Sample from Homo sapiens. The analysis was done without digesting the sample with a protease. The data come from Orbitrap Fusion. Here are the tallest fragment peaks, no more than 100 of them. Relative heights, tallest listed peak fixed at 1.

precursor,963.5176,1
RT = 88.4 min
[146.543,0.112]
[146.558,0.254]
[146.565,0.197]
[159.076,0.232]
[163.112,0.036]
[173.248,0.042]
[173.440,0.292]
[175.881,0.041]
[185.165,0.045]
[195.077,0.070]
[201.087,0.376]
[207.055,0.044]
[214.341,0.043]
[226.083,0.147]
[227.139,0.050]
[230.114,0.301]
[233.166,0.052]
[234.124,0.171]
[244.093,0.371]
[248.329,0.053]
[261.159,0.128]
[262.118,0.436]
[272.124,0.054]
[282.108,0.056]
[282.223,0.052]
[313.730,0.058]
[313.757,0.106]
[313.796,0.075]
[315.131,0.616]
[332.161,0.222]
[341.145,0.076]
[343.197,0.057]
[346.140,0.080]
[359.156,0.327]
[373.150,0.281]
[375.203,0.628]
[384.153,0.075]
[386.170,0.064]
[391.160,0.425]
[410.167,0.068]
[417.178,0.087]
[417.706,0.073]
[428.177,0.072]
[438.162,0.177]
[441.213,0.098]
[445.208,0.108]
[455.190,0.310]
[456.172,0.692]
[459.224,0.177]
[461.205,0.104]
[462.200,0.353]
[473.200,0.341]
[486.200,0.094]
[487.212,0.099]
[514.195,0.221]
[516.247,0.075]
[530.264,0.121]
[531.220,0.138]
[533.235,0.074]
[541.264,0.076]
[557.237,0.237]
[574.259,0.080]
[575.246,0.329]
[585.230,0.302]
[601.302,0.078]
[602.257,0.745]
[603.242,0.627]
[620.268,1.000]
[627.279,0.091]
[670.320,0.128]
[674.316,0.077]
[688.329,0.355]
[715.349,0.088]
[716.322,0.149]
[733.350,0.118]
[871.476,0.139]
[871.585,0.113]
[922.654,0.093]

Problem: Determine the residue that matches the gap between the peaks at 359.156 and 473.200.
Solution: Difference 114.044, in line with asparagine (N) (residue mass 114.043).

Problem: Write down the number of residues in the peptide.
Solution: Length: 9 residues.

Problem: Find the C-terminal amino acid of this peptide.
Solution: L/I, that is, leucine or isoleucine.

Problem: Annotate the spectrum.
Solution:
159.076 b2
230.114 b3
359.156 b4
473.200 b5
620.268 b6
733.350 b7
341.145 b4-H2O
455.190 b5-H2O
456.172 b5-NH3
602.257 b6-H2O
603.242 b6-NH3
715.349 b7-H2O
716.322 b7-NH3
272.124 internal AAE
315.131 internal AEN
373.150 internal ENF-H2O
375.203 internal NFL
386.170 internal AAEN
391.160 internal ENF
462.200 internal AENF

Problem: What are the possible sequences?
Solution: SAAENFLVL - confident, 99%

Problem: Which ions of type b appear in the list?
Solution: b2, b3, b4, b5, b6 and b7.